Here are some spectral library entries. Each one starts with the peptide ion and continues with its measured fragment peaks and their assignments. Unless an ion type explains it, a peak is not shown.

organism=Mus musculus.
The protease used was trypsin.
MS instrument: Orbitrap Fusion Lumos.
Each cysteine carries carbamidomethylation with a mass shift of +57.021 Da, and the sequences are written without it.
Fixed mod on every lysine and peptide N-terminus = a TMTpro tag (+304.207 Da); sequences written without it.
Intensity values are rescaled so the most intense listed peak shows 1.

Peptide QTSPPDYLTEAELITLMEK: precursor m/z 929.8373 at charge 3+
136.075 0.18 immonium Y
183.076 0.04 internal EA-H2O
187.144 0.04 internal LT-CO
197.128 0.07 internal LT-H2O
201.086 0.06 internal EA
213.086 0.06 internal PD
215.138 0.09 internal LT
231.097 0.09 internal TE
284.123 0.03 internal TEA-H2O
302.134 0.08 internal TEA
305.214 0.17 whole tag
310.139 0.19 internal PPD
431.176 0.03 internal TEAE
433.272 0.15 b1
451.319 0.50 y1
473.202 0.09 internal PPDY
534.320 0.17 b2
562.350 0.04 y2-H2O
580.361 0.35 y2
586.287 0.06 internal PPDYL
593.356 0.04 a3
603.341 0.26 b3-H2O
621.351 1.00 b3
700.393 0.07 b4-H2O
711.401 0.42 y3
824.485 0.12 y4
925.532 0.22 y5
1038.618 0.08 y6
1075.534 0.05 b7-H2O
1093.546 0.71 b7
1178.633 0.04 a8
1188.626 0.05 b8-H2O
1206.629 0.46 b8
1289.668 0.32 b9-H2O
1307.676 0.24 b9
1418.709 0.21 b10-H2O
1436.719 0.06 b10
1489.749 0.05 b11-H2O
1507.759 0.07 b11
Chance of being right: 99%

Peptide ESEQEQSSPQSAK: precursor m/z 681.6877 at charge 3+
198.087 0.10 internal QS-H2O
198.123 0.10 internal PQ-CO
199.071 0.08 internal SE-H2O
216.097 0.05 internal QS
217.081 0.04 internal SE
226.118 0.32 internal PQ
240.097 0.20 internal EQ-H2O
258.108 0.12 internal EQ
295.139 0.07 internal SPQ-H2O
305.214 0.21 whole tag
313.150 0.14 internal SPQ
406.261 0.07 a1
434.256 0.53 b1
451.319 0.78 y1
503.278 0.13 b2-H2O
521.288 0.36 b2
522.356 0.53 y2
591.377 0.07 y3-H2O
609.388 1.00 y3
622.335 0.15 a3
632.320 0.17 b3-H2O
650.330 1.00 b3
719.435 0.20 y4-H2O
720.420 0.22 y4-NH3
737.446 0.17 y4
750.393 0.18 a4
778.388 0.83 b4
817.472 0.09 y5-NH3
834.498 0.82 y5
879.435 0.14 a5
907.430 0.67 b5
921.528 0.06 y6
1007.493 0.06 a6
1035.488 0.21 b6
1094.524 0.06 a7
1104.508 0.17 b7-H2O
1122.519 0.12 b7
1181.556 0.06 a8
1191.540 0.13 b8-H2O
1209.552 0.08 b8
Chance of being right: 99%

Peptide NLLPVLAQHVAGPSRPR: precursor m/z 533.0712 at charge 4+
110.071 0.10 immonium H
169.133 0.17 internal PV-CO
175.119 0.06 y1
197.128 0.15 internal PV
272.171 0.07 y2
305.214 0.13 whole tag
310.212 0.07 internal LPV
337.161 0.04 internal AQH
381.249 0.04 internal PVLA
391.261 0.03 a1
419.256 0.77 b1
504.345 0.26 a2
617.429 0.04 a3
645.424 0.39 b3
646.364 0.05 internal PVLAQH
652.350 0.08 y6-NH3
669.377 0.07 y6
723.388 0.18 y7-NH3
740.414 0.15 y7
822.455 0.08 y8-NH3
839.477 0.28 y8
841.543 0.04 b5
959.514 0.11 y9-NH3
976.540 0.18 y9
1087.573 0.08 y10-NH3
1104.599 0.11 y10
1158.608 0.07 y11-NH3
1175.636 0.25 y11
1271.694 0.09 y12-NH3
1288.720 0.44 y12
1387.787 0.21 y13
1467.815 0.12 y14-NH3
1484.840 1.00 y14
Chance of being right: 99%